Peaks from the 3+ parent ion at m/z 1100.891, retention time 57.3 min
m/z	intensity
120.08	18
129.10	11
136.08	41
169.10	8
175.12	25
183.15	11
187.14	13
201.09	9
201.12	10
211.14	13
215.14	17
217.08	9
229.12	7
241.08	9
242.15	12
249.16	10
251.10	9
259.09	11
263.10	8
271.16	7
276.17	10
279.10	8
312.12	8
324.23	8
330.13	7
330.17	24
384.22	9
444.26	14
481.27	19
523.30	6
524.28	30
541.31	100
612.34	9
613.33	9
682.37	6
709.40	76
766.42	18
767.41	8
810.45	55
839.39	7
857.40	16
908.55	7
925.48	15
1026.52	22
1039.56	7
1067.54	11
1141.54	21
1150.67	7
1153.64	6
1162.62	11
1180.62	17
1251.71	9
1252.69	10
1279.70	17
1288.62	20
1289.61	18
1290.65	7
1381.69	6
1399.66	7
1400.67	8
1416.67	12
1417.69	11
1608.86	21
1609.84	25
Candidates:
- EEAEELRPILVTLDYIQFDTDTPAPPATR - almost certain
Modified residues: none
Formula: C147H230N36O50
Intensity explained: 80%
Cleavages seen: 19 of 28
Measured neutral mass: 3299.651 Da
Order not fixed by the main ion series: E4-R7, P8-I9, T12-D14, Y15-I16, P26-A27
Annotated peaks:
120.08 → immonium F
136.08 → immonium Y
169.10 → internal PA
175.12 → y1
183.15 → internal PI-CO
187.14 → internal TL-CO
201.09 → internal EA
201.12 → internal VT
211.14 → internal PI
215.14 → internal TL
217.08 → internal DT
229.12 → internal LD
241.08 → b2-H2O
242.15 → internal IQ
251.10 → internal DY-CO
259.09 → b2
263.10 → internal FD
271.16 → y5++
276.17 → y2
279.10 → internal DY
312.12 → b3-H2O
324.23 → internal PIL
330.13 → b3
330.17 → internal TLD
444.26 → y4
523.30 → y5-H2O
524.28 → y5-NH3
541.31 → y5
612.34 → y6
709.40 → y7
810.45 → y8
839.39 → b7-H2O
857.40 → b7
925.48 → y9
1026.52 → y10
1067.54 → b9
1141.54 → y11
1162.62 → b10-H2O
1180.62 → b10
1279.70 → b11
1288.62 → y12
1399.66 → y13-NH3
1400.67 → y13-NH3 iso1
1416.67 → y13
1608.86 → b14

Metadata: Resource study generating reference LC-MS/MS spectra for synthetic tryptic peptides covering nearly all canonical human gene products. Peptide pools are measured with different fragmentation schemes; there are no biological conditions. Sample conditions: run type: standard. The data were collected using HCD fragmentation. The sample consists of synthetic peptides.